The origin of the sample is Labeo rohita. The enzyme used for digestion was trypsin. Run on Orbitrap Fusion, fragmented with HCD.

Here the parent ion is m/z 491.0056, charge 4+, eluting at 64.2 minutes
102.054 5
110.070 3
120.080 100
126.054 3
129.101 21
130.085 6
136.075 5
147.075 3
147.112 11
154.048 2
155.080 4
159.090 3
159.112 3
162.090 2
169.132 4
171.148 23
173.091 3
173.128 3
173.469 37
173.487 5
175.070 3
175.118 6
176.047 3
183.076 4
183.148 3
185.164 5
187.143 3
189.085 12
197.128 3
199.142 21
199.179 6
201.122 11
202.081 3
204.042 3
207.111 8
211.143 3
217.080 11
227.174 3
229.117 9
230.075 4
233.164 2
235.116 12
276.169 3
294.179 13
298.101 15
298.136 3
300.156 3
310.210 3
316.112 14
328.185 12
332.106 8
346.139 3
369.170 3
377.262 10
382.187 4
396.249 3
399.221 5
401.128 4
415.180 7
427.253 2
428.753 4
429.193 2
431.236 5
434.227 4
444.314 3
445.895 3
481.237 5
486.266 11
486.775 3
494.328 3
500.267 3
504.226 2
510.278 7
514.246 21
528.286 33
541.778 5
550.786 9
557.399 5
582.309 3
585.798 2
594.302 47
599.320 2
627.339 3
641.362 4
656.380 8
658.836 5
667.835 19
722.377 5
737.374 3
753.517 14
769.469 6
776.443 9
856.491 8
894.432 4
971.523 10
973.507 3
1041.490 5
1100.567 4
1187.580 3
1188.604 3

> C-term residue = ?
The residue is lysine (K).

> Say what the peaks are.
147.112 y1 +K | 294.179 y2 +F | 431.236 y3 +H | 528.286 y4 +P | 656.380 y5 +K | 769.469 y6 +L | 856.491 y7 +S | 428.753 y7++ | 971.523 y8 +D | 486.266 y8++ | 1100.567 y9 +E | 550.786 y9++ | 594.302 y10++ +S | 667.835 y11++ +F | 199.142 b2 +VV | 328.185 b3 +E | 399.221 b4 +A | 514.246 b5 +D | 129.101 y1-H2O | 130.085 y1-NH3 | 276.169 y2-H2O | 510.278 y4-H2O | 541.778 y9-H2O++ | 658.836 y11-H2O++ | 171.148 a2 | 173.128 int(SL-CO) | 189.085 int(SE-CO) | 201.122 int(SL) | 217.080 int(SE) | 229.117 int(VE) | 235.116 int(PH) | 298.101 int(EAD-H2O) | 300.156 int(VEA) | 316.112 int(EAD) | 332.106 int(SED) | 382.187 int(PHF) | 415.180 int(VEAD) | 429.193 int(EADI) | 102.054 imm E | 110.070 imm H | 120.080 imm F

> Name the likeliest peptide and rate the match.
- VVEADIFSEDSLKPHFK - 99%

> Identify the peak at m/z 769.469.
The ion y6 accounts for m/z 769.469: the last 6 residues (LKPHFK), charge 1+.

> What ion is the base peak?
For m/z 120.080, the assignment is imm F: the immonium ion of phenylalanine.